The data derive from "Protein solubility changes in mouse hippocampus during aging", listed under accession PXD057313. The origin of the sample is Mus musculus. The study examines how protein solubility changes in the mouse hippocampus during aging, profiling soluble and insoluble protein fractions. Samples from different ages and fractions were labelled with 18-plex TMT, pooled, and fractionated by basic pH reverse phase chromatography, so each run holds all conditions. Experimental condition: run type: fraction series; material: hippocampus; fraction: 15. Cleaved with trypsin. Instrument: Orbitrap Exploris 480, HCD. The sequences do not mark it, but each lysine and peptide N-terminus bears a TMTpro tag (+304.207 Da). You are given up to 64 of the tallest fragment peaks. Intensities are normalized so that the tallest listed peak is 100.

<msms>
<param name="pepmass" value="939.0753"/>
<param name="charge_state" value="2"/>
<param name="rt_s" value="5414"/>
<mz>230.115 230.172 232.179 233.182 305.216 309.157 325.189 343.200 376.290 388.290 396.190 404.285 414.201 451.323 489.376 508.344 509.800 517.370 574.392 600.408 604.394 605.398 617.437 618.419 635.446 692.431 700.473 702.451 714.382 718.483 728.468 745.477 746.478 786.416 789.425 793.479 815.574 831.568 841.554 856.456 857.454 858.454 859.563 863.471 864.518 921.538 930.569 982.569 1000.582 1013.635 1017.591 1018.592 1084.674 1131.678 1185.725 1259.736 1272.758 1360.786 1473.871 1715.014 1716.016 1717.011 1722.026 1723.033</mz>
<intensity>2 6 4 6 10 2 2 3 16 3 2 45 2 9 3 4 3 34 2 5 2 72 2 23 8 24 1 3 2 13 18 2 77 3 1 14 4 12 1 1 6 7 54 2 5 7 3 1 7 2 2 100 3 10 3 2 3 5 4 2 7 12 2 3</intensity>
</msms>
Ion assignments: y1 = 451.323 | y2 = 508.344 | y3 = 605.398 | y4 = 692.431 | y5 = 793.479 | y6 = 864.518 | y7 = 921.538 | y8 = 1018.592 | y8^2 = 509.800 | y9 = 1131.678 | y10 = 1259.736 | y11 = 1360.786 | y12 = 1473.871 | b1 = 404.285 | b2 = 517.370 | b3 = 618.419 | b4 = 746.478 | b5 = 859.563 | b7 = 1013.635 | b8 = 1084.674 | b9 = 1185.725 | b10 = 1272.758 | y8-18 = 1000.582 | b3-18 = 600.408 | b4-18 = 728.468 | b5-18 = 841.554 | a1 = 376.290 | a2 = 489.376 | a4 = 718.483 | a5 = 831.568 | precursor-17^2 = 930.569 | int(TQ) = 230.115 | int(ITQ-18) = 325.189 | int(ITQ) = 343.200 | int(PGATS) = 414.201 | whole tag = 305.216
Proposed sequence: VITQIPGATSPGK, 99%
Mods: only the fixed ones
Monoisotopic mass: 1876.1279 Da
Mass error: +4.3 ppm
Intensity explained: 86%
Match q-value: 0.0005
From protein: G protein-regulated inducer of neurite outgrowth 1 (Gprin1, Q3UNH4)
Organism: Mus musculus
Stretches of unproven order: none